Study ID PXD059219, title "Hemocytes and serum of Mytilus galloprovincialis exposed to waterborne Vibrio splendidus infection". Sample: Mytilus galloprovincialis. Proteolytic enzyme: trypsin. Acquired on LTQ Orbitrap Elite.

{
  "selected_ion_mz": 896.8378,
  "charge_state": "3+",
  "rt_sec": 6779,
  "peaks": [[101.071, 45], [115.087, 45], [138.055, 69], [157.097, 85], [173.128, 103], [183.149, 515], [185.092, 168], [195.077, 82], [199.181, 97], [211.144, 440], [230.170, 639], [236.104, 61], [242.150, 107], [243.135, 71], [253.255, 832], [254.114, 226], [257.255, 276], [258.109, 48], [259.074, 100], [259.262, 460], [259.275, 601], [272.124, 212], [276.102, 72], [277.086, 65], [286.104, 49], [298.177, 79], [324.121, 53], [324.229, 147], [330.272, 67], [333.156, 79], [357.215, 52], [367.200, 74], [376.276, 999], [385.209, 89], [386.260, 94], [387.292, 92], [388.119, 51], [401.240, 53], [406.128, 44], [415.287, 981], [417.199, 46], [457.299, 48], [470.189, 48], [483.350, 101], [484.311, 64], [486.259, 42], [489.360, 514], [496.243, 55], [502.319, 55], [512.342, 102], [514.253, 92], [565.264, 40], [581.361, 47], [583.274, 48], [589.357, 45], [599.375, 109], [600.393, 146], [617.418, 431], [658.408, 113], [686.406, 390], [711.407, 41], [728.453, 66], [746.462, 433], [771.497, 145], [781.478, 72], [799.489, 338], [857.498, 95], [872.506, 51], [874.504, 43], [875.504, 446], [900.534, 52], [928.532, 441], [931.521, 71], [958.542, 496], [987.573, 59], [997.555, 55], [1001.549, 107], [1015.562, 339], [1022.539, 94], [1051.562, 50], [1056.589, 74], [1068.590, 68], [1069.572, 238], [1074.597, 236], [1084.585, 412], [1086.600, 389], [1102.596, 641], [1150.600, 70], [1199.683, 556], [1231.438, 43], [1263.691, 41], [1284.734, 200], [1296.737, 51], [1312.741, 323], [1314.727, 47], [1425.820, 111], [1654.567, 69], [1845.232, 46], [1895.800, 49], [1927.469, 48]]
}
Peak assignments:
ion	m/z
y1 +K(+229.16)	376.28
y2 +I	489.36
y3 +Q	617.42
y4 +E	746.46
y5 +E	875.50
y6 +M(+15.99)	1022.54
y7 +Q	1150.60
y8 +L	1263.69
b2 +GK(+229.16)	415.29
b3 +P	512.34
b4 +S	599.38
b5 +S	686.41
b6 +I	799.49
b7 +E	928.53
b8 +S	1015.56
b9 +S	1102.60
b11 +PI	1312.74
b12 +I	1425.82
y3-NH3	600.39
y4-H2O	728.45
y5-H2O	857.50
y6-CH4SO	958.54
y7-CH4SO	1086.60
y8-CH4SO	1199.68
b4-H2O	581.36
b6-H2O	781.48
b8-H2O	997.56
b9-H2O	1084.59
a2	387.29
a5	658.41
a6	771.50
a7	900.53
a8	987.57
a9	1074.60
a11	1284.73
int(PS-CO)	157.10
int(PI-CO)	183.15
int(PS)	185.09
int(PI)	211.14
int(LQ)	242.15
int(IE)	243.14
int(PSS-H2O)	254.11
int(EQ)	258.11
int(M(+15.99)E-H2O)	259.07
int(PSS)	272.12
int(QM(+15.99))	276.10
int(M(+15.99)E)	277.09
int(SPI)	298.18
int(PII)	324.23
int(PSSI)	385.21
int(M(+15.99)EE-H2O)	388.12
int(M(+15.99)EE)	406.13
int(SSIE)	417.20
int(PSSIE)	514.25
Imm-Q	101.07
cleaved tag	230.17
Potential peptides:
1. GK(+229.16)PSSIESSPIILQM(+15.99)EEQIK(+229.16) - 0.99
Modifications: a TMT 6/10/11-plex tag on K2, oxidation on M15 and a TMT 6/10/11-plex tag on K20; Formula: C112[13C]8H204N26[15N]2O38S; Backbone bonds with an ion: 17 of 19; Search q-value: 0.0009